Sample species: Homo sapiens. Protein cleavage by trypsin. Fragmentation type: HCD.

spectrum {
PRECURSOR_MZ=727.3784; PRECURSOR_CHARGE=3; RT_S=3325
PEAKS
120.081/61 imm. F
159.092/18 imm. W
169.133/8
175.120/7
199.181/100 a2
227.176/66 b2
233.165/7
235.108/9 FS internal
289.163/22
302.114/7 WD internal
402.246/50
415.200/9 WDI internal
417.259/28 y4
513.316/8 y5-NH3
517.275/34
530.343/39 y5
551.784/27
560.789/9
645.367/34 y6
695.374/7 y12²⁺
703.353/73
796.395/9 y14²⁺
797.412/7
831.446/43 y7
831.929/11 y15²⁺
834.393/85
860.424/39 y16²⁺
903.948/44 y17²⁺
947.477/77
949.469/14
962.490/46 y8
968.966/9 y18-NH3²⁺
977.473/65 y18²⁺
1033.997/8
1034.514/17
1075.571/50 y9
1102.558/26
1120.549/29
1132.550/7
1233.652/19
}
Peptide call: LLFSGASDNSIIMWDIGGRK [firm, 99%]
Chemical formula: C97H154N26O29S; Matched intensity: 57%; Cleavages seen: 12 of 19; Source protein: WD repeat and FYVE domain-containing protein 1 (WDFY1, Q8IWB7); Residues: 213-232; Protein's organism: Homo sapiens